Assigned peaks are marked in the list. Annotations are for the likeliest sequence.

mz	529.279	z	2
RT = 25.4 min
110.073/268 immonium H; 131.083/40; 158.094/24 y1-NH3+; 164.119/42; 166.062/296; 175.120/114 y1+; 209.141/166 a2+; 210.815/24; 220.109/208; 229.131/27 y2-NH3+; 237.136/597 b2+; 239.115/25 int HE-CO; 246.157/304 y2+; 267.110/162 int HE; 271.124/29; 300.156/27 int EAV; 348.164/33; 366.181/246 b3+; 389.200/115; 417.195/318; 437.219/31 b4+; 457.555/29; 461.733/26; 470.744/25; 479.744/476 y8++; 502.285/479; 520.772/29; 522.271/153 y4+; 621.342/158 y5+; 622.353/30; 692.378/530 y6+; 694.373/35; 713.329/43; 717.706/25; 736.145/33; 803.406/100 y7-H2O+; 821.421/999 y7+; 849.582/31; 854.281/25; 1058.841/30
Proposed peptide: VHEAVFEAR
ID confidence: 0.99
Chemical formula: C47H72N14O14; Theoretical neutral mass: 1056.5352 Da; Matched intensity: 69%; Bond coverage: 7 of 8; Protein match: Calcipressin-3 (RCAN3, Q9UKA8); Location: 54-62; Protein's organism: Homo sapiens; Precursor neutral mass: 1056.543 Da; Stretches of unproven order: F6-E7

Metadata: Sample species: Homo sapiens. Fragmentation mode: HCD.